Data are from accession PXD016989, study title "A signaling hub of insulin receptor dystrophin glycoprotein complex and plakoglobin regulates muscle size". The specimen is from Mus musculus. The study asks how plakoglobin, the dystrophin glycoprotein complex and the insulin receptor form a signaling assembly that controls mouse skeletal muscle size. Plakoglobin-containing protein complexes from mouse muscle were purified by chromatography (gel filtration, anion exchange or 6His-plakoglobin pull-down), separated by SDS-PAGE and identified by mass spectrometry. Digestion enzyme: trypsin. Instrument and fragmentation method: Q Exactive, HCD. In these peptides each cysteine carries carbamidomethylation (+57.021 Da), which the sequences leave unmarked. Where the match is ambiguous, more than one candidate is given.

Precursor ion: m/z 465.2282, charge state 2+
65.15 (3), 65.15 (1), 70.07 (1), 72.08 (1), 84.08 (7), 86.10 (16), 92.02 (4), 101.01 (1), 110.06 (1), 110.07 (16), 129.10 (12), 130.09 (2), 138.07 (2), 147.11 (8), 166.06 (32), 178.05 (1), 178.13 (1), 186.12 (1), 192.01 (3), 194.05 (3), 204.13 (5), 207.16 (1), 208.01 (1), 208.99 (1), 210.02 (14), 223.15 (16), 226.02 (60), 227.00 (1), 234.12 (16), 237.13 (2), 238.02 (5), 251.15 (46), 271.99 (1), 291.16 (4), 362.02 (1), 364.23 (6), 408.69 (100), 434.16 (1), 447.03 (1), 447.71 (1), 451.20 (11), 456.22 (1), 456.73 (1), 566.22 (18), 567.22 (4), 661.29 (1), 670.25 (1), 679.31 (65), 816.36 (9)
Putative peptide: IHLDCSGK (confidence 99%)
Calculated monoisotopic mass: 928.4437 Da; Precursor error: -1.9 ppm; Bond coverage: 7 of 7; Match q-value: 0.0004; From protein: Myosin-binding protein C, fast-type (Mybpc2, Q5XKE0); Protein positions: 536-543; Observed mass: 928.442 Da; Stretches of unproven order: none
Identified fragments: y1 147.11, y2 204.13, y3 291.16, y4 451.20, y5 566.22, y6 679.31, y7 816.36, y7^2 408.69, b2 251.15, b3 364.23, y1-18 129.10, y1-17 130.09, y2-18 186.12, y6-18 661.29, a2 223.15, precursor-18^2 456.22, immonium K-17 84.08, immonium L/I 86.10, immonium H 110.07, precursor-18^2 M+1 456.73